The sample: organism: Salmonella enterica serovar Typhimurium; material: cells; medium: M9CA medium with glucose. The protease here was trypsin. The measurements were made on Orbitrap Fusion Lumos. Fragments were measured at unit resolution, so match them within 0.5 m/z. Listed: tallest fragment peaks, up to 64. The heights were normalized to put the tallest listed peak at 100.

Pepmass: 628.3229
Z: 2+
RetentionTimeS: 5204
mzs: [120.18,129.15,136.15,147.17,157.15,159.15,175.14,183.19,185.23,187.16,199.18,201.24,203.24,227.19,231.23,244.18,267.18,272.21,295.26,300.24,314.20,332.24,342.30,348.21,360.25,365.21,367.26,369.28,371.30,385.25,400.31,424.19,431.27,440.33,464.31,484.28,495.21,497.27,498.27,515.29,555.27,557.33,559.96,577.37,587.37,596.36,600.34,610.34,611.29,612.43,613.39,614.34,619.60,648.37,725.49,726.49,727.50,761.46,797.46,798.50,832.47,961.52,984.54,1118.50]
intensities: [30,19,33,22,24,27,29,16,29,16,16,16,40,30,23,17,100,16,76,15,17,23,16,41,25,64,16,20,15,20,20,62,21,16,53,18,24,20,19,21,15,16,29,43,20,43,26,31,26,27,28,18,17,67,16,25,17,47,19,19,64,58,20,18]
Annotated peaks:
- Imm-F, 120.18
- y1-H2O, 129.15
- y1, 147.17
- a2, 267.18
- b2, 295.26
- y2-NH3, 348.21
- y2, 365.21
- b3, 424.19
- y3, 464.31
- b4, 495.21
- y4, 577.37
- precursor-H2O^2+, 619.60
- y5, 648.37
- y6, 761.46
- y7, 832.47
- y8, 961.52
First choice: M[Oxidation]FEALALVW[Dioxidation]K [leaning]; or M[Oxidation]FEAIAIVW[Dioxidation]K [doubtful]
These differ only by I and L, which have the same mass.
Precursor neutral mass: 1254.631 Da